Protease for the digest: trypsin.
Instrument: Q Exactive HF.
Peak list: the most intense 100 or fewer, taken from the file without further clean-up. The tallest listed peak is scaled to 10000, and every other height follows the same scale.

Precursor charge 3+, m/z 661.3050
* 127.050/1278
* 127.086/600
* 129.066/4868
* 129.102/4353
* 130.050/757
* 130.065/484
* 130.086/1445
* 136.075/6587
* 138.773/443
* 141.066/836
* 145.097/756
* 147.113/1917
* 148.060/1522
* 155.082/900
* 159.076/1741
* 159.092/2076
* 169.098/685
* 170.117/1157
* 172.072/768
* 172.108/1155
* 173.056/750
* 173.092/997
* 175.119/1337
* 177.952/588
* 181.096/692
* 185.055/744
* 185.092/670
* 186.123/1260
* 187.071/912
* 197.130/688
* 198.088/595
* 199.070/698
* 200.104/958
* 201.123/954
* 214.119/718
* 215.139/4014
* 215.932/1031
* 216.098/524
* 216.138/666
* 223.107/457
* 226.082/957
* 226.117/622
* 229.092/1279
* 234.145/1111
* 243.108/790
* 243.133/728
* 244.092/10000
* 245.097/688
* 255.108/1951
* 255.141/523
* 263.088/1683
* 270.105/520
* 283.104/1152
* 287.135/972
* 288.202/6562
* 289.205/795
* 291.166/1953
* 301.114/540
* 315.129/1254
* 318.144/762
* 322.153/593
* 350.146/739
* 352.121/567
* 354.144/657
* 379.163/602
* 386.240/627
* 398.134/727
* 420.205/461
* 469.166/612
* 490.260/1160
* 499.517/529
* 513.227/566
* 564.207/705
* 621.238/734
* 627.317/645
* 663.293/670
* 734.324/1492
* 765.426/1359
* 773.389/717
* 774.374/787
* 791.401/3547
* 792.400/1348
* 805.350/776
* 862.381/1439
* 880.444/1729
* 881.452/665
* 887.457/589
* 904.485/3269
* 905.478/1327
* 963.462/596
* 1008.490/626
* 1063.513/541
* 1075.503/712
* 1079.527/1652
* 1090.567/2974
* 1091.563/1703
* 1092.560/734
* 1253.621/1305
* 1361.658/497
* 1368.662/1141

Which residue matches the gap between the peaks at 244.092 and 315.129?
The distance between the peaks is 71.037, which fits the residue mass of alanine (A), 71.037.

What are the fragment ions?
129.066,b2
129.102,y1-18
130.086,y1-17
136.075,immonium Y
147.113,y1
159.076,int(DA-28)
159.092,immonium W
172.072,int(GN)
173.056,int(GD)
187.071,int(DA)
201.123,int(IS)
216.098,a3
226.082,b3-18
229.092,int(GNG)
234.145,y2
243.108,int(AGN)
244.092,b3
245.097,b3 isotope
287.135,a4
291.166,y3
301.114,int(GDAG)
315.129,b4
354.144,b5-18
420.205,y4
469.166,b6-17
627.317,y10^2+
773.389,y7-18
774.374,y7-17
791.401,y7
792.400,y7 isotope
887.457,y8-17
904.485,y8
1090.567,y9
1091.563,y9 isotope
1092.560,y9 2nd isotope
1253.621,y10
1368.662,y11

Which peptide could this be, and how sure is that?
AGDAGNGADYWISRQEGSK
Match confidence: 0.99

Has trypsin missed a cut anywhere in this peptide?
After R14; 1 in total.

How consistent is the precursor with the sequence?
The calculated m/z comes out at 661.3048, for an error of +0.3 ppm.

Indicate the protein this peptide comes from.
N-acetylglucosaminylphosphatidylinositol deacetylase (AFUA_8G00630, Q4WB08, Aspergillus fumigatus), residues 55 to 73.